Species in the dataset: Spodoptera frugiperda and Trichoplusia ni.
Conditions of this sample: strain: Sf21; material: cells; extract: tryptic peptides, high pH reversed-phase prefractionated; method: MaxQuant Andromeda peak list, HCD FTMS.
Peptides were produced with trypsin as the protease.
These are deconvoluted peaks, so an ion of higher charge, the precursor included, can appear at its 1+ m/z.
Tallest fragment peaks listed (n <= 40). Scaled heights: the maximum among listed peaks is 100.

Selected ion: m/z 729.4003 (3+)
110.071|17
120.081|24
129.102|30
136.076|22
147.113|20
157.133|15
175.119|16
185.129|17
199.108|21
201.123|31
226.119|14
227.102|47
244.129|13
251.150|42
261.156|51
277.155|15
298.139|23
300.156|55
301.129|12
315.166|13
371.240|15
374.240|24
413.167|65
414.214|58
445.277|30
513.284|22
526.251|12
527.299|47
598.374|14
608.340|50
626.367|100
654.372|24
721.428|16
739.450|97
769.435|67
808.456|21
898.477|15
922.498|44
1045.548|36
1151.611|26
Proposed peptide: IHYLVLPEADINSIYALNK
Certainty: secure
Modified residues: none | Elemental formula: C102H160N24O29 | Error: +0.3 ppm | Explained intensity: 84% | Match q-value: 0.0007 | Neutral mass: 2185.179 Da
Fragment assignments:
110.071|17 imm(H)
120.081|24 ?
129.102|30 y1-H2O
136.076|22 imm(Y)
147.113|20 y1
157.133|15 int. AL-CO
175.119|16 ?
185.129|17 int. AL
199.108|21 int. PE-CO
201.123|31 int. SI
226.119|14 ?
227.102|47 int. PE
244.129|13 y2-NH3
251.150|42 b2
261.156|51 y2
277.155|15 int. YL
298.139|23 int. PEA
300.156|55 int. ADI
301.129|12 int. HY
315.166|13 int. INS
371.240|15 ?
374.240|24 y3
413.167|65 int. PEAD
414.214|58 b3
445.277|30 y4
513.284|22 int. HYLV
526.251|12 int. PEADI
527.299|47 b4
598.374|14 a5
608.340|50 y5
626.367|100 b5
654.372|24 ?
721.428|16 y6
739.450|97 b6
769.435|67 ?
808.456|21 y7
898.477|15 ?
922.498|44 y8
1045.548|36 ?
1151.611|26 b10